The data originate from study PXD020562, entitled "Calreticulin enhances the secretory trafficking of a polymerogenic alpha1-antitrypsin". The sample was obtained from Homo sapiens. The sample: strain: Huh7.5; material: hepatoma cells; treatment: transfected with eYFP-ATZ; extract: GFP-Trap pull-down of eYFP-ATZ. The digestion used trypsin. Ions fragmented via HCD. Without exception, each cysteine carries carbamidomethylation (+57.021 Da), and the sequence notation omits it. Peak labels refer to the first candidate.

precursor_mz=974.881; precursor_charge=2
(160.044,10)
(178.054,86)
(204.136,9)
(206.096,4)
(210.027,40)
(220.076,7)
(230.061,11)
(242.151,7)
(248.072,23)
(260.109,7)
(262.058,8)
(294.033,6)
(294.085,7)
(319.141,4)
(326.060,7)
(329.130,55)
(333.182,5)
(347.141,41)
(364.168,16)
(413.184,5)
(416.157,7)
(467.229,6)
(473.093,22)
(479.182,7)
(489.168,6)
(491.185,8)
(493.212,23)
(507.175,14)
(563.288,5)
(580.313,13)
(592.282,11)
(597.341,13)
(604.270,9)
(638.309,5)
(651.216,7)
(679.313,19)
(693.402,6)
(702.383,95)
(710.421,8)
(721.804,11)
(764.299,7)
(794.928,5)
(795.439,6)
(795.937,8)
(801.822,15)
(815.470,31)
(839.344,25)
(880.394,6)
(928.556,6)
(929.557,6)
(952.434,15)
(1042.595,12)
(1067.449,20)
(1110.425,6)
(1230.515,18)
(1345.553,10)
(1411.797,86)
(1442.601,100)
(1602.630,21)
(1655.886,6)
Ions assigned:
204.136,y2
333.182,y3
493.212,y4
592.282,y5
679.313,y6
839.344,y7
952.434,y8
1067.449,y9
1230.515,y10
1345.553,y11
1442.601,y12
721.804,y12(2+)
1602.630,y13
801.822,y13(2+)
248.072,b2
347.141,b3
507.175,b4
1110.425,b9
230.061,b2-H2O
329.130,b3-H2O
489.168,b4-H2O
220.076,a2
319.141,a3
260.109,internal-VC
604.270,internal-PDYDL
764.299,internal-PDYDLC
Peptide call: CSVCPDYDLCSVCEGK, probability 99%
Modifications: only the fixed ones | Elemental formula: C77H121N21O30S4 | Monoisotopic mass: 1947.7471 Da | Backbone bonds with an ion: 13 of 15 | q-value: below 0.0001 | Organism: Homo sapiens | Measured neutral mass: 1947.747 Da